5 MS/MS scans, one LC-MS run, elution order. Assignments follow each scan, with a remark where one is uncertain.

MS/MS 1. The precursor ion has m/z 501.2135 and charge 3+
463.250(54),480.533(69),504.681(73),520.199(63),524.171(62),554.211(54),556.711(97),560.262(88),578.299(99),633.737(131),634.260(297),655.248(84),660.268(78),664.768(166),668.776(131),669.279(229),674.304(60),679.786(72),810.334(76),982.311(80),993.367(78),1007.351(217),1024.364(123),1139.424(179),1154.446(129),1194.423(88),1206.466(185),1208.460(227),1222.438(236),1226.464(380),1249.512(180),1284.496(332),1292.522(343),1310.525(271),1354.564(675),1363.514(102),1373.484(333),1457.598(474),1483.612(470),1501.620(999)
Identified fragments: y5 at 463.250, y11 at 1154.446, y12^2+ at 634.260, y13 at 1354.564, b9^2+ at 520.199, b12 at 1284.496, y6-NH3 at 560.262, y10-NH3^2+ at 504.681, y12-H2O at 1249.512, y13-H2O^2+ at 668.776, y13-NH3^2+ at 669.279, b12-H2O^2+ at 633.737
Candidates, best first:
- FSIEGHTDNTGSAK and a calcium ion in place of two protons (+37.947 Da), position not fixed by the fragments	40%
- something else	60%
Neutral mass: 1500.619 Da

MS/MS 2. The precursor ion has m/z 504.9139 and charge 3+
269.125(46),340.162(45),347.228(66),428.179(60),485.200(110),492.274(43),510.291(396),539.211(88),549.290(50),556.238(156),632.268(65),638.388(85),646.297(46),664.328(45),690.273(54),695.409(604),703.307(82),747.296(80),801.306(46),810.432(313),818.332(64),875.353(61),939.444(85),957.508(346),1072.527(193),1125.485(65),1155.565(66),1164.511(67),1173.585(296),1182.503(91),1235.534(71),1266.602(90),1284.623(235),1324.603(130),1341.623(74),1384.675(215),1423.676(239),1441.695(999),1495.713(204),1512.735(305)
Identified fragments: y3 at 347.228, y4 at 510.291, y5 at 638.388, y6 at 695.409, y7 at 810.432, y8 at 957.508, y9 at 1072.527, y10 at 1173.585, y12 at 1384.675, y13 at 1441.695, b4 at 340.162, b6 at 556.238, b7 at 703.307, b8 at 818.332, b9 at 875.353, y4-H2O at 492.274, y10-H2O at 1155.565, y11-NH3 at 1284.623, y13-H2O at 1423.676, b6-NH3 at 539.211, b8-NH3 at 801.306, b12-H2O at 1235.534, prec at 1512.735, int GT[Dehydrated]Q at 269.125, int T[Dehydrated]QTD at 428.179
Candidates, best first:
- AGT[Dehydrated]QTDFDGKYSIK	60%
- AGTQT[Dehydrated]DFDGKYSIK	25%
- something else	15%
Localization is not certain.
Neutral mass: 1511.720 Da

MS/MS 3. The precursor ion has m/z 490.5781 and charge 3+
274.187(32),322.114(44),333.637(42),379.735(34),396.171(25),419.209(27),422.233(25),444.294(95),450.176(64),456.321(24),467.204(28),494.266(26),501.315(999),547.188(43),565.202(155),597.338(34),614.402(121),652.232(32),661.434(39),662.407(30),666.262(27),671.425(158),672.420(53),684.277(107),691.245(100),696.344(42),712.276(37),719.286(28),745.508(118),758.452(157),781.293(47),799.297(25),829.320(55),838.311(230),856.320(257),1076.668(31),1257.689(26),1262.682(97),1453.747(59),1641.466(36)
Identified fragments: y2 at 274.187, y4 at 444.294, y5 at 501.315, y6 at 614.402, y7 at 671.425, y8 at 758.452, y8^2+ at 379.735, b3 at 322.114, b4 at 450.176, b5 at 565.202, b6 at 712.276, b7 at 799.297, b8 at 856.320, b5-H2O at 547.188, b7-H2O at 781.293, b8-H2O at 838.311, a6 at 684.277
Candidates, best first:
- S[Dehydrated]DHQDFSGIGAVVR	45%
- SD[Dehydrated]HQDFSGIGAVVR	40%
- something else	15%
Localization is not certain.
Neutral mass: 1468.712 Da

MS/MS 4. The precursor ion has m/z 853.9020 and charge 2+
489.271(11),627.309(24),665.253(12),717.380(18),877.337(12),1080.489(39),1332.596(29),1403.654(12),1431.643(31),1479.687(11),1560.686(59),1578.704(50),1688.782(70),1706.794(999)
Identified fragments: y4 at 489.271, y6 at 717.380, y9 at 1080.489, b7 at 627.309, b9 at 877.337, b14 at 1431.643, b15 at 1560.686, a14 at 1403.654, prec at 1706.794
Candidates, best first:
- GAVGINDPDIEVNVEK with a calcium ion in place of two protons (+37.947 Da) (unlocalised)	90%
Neutral mass: 1705.789 Da

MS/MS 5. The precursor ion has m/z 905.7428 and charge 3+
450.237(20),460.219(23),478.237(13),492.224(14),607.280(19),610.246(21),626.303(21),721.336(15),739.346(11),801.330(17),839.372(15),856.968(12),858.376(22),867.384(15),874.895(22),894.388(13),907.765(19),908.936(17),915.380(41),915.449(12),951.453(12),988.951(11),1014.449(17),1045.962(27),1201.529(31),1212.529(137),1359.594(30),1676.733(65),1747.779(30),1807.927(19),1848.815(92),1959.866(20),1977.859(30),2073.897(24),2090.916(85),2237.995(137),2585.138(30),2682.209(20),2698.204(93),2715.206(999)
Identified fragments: y4 at 492.224, y6 at 801.330, y8 at 915.380, y9 at 1014.449, y11 at 1212.529, y12 at 1359.594, y15 at 1676.733, y16 at 1747.779, y17 at 1848.815, y18^2+ at 988.951, y19 at 2090.916, y19^2+ at 1045.962, y20 at 2237.995, b5 at 478.237, b7 at 739.346, b8 at 867.384, y18-NH3 at 1959.866, y19-NH3 at 2073.897, y24-NH3 at 2585.138, b5-H2O at 460.219, b6-H2O at 607.280, b7-H2O at 721.336, a5 at 450.237, prec at 2715.206
Candidates, best first:
- LGGSYFNQTASTEFPTVGGH[Carbamidomethyl]DAMDR	70%
- something else	30%
Neutral mass: 2714.207 Da

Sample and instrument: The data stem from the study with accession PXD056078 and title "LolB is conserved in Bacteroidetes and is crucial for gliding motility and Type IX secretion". The sample comes from Flavobacterium johnsoniae. Digestion protease: trypsin. Measurements were performed with timsTOF Pro as the instrument.